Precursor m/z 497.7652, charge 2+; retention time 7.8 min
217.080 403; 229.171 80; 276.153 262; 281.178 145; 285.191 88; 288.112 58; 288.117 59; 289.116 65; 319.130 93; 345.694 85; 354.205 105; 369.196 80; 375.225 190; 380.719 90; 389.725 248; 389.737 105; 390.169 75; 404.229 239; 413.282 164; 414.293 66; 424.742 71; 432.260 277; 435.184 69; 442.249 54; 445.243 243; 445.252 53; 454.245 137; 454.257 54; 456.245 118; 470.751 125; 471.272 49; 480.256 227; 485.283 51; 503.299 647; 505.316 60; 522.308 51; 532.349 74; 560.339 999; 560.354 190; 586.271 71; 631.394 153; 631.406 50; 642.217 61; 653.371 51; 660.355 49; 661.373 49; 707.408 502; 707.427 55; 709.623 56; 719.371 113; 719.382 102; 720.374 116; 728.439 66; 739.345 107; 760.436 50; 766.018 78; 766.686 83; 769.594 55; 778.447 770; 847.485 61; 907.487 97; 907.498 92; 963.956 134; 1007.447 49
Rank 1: SEAFGKVKE
ID confidence: very strong, 99%
Modifications: none; Molecular formula: C44H71N11O15; Share of listed intensity explained: 54%; Bond coverage: 6 of 8; Taxon: Mus musculus; Precursor neutral mass: 993.516 Da; Order taken from the database: G5-K6, K8-E9
Ion assignments: 217.080 b2, 276.153 y2, 285.191 int. GKV, 288.117 b3, 345.694 y6-NH3 2+, 354.205 y6 2+, 375.225 y3, 380.719 y7-H2O 2+, 389.725 y7 2+, 404.229 int. AFGK, 432.260 int. FGKV, 435.184 b4, 445.243 y8-H2O 2+, 454.245 y8 2+, 560.339 y5, 707.408 y6, 719.371 b7, 760.436 y7-H2O, 778.447 y7, 907.487 y8

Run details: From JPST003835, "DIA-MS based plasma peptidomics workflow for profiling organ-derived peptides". Organism: Mus musculus. The samples were not digested with a protease. The mass spectrometer was timsTOF HT.